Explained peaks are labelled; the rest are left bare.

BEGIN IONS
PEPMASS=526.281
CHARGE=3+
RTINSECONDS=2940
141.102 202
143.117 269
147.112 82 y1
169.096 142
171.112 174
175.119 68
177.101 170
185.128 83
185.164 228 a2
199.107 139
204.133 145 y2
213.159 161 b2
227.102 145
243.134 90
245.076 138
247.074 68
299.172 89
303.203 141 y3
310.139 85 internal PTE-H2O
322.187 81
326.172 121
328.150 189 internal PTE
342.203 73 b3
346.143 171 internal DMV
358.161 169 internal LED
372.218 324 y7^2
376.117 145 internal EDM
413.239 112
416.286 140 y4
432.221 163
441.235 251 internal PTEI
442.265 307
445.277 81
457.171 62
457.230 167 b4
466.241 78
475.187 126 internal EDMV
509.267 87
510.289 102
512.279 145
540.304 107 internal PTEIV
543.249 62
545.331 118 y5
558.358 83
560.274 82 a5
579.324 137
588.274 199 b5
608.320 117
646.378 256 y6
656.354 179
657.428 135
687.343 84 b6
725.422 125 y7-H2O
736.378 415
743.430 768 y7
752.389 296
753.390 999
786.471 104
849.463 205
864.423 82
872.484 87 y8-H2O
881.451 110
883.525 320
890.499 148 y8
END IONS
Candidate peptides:
1. VLEDMVFPTEIVGK - 0.99
Molecular formula: C72H117N15O22S | Calculated mass: 1575.8218 Da | Explained intensity: 42% | Bond coverage: 12 of 13 | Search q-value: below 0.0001 | Protein match: Small ribosomal subunit protein eS7B (RPS7B, P48164) | Protein positions: 125-138 | Organism: Saccharomyces cerevisiae

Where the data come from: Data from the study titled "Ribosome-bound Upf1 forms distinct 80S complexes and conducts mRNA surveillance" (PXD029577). Taxonomy: Saccharomyces cerevisiae. Protease used: trypsin.